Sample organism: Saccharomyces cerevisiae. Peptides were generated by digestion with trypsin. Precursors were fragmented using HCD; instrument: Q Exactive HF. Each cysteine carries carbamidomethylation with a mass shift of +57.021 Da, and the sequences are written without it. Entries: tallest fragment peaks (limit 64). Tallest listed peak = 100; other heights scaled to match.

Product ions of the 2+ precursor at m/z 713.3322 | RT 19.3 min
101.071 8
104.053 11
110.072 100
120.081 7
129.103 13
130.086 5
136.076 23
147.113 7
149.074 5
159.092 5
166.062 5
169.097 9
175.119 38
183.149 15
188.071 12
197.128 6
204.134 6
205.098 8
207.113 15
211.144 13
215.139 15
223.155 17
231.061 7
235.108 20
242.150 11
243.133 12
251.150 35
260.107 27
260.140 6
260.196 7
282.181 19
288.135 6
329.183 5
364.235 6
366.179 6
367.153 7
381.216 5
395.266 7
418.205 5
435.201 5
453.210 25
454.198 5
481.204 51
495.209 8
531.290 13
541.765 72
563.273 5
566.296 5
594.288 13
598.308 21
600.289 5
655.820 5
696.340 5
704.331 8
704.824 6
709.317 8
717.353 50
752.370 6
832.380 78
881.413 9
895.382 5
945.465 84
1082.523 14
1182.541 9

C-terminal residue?
R, that is, arginine.

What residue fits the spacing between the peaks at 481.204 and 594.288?
Difference 113.084, in line with leucine or isoleucine (L/I) (residue mass 113.084).

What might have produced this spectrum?
DDLHLDGELQDR (firm)

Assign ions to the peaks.
101.071 = immonium Q; 110.072 = immonium H; 175.119 = y1; 215.139 = int. EL-CO; 223.155 = int. LH-CO; 231.061 = b2; 242.150 = int. LQ; 243.133 = int. EL; 251.150 = int. LH; 364.235 = int. LHL; 366.179 = int. DLH; 418.205 = y3; 453.210 = a4; 481.204 = b4; 531.290 = y4; 541.765 = y9^2; 566.296 = a5; 594.288 = b5; 598.308 = y10^2; 655.820 = y11^2; 704.331 = precursor-H2O^2; 704.824 = precursor-NH3^2; 709.317 = b6; 717.353 = y6; 832.380 = y7; 895.382 = b8; 945.465 = y8; 1082.523 = y9

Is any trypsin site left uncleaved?
No missed sites.

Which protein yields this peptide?
Cell membrane protein YLR413W (YLR413W, Q06689), residues 510 to 521.